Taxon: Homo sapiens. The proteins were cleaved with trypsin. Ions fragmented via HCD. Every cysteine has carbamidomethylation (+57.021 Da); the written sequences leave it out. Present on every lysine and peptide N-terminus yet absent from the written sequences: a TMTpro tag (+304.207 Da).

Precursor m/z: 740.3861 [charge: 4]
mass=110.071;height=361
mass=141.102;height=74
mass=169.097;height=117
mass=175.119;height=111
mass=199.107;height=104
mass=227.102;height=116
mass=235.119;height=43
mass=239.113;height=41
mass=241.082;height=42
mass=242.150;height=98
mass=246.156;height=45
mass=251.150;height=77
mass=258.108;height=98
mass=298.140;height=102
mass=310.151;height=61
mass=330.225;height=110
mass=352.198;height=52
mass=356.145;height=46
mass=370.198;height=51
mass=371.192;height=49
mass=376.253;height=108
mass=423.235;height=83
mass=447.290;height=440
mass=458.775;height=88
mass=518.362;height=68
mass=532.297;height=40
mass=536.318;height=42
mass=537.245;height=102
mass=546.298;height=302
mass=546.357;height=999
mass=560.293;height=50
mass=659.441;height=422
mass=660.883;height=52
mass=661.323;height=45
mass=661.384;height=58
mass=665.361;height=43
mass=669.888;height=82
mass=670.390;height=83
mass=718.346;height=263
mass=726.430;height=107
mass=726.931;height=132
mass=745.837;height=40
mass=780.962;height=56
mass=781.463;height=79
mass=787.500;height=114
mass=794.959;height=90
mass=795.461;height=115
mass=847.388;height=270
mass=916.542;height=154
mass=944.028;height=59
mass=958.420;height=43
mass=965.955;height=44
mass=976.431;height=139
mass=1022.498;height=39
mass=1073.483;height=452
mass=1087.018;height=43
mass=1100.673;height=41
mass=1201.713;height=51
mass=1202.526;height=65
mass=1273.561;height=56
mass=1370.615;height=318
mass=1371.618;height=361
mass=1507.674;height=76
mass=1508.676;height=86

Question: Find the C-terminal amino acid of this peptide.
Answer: R (arginine).

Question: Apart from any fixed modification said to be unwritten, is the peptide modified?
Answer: No, there is none to report.

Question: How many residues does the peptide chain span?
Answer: Residues: 25.

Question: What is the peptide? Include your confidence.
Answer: AAVLQELATHLHPAEPEEGDSNVAR (0.99)

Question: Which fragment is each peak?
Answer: 546.357 is b3; 1073.483 is y10; 447.290 is b2; 659.441 is b4; 110.071 is H immonium; 1371.618 is y13 isotope; 1370.615 is y13; 546.298 is y5; 847.388 is y8; 718.346 is y7; 916.542 is b6; 976.431 is y9; 726.931 is b11²⁺ isotope; 169.097 is int(PA); 227.102 is int(EP); 795.461 is b12²⁺ isotope; 787.500 is b5; 175.119 is y1; 376.253 is b1; 726.430 is b11²⁺; 199.107 is int(EP-CO); 537.245 is y10²⁺; 298.140 is int(PAE); 258.108 is int(QE); 242.150 is int(LQ); 794.959 is b12²⁺; 1508.676 is y14 isotope; 423.235 is int(LATH); 670.390 is b10²⁺ isotope; 669.888 is b10²⁺; 251.150 is int(HL); 1507.674 is y14; 141.102 is int(PA-CO); 518.362 is a3; 1202.526 is y11; 310.151 is int(ATH); 661.384 is b10-H2O²⁺ isotope; 1273.561 is y12; 660.883 is b10-H2O²⁺; 352.198 is int(THL); 1201.713 is b9; 371.192 is int(LQE); 356.145 is int(EPE); 246.156 is y2; 661.323 is y6; 235.119 is int(HP); 958.420 is y9-H2O; 239.113 is int(TH)

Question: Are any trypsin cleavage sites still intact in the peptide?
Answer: No missed sites.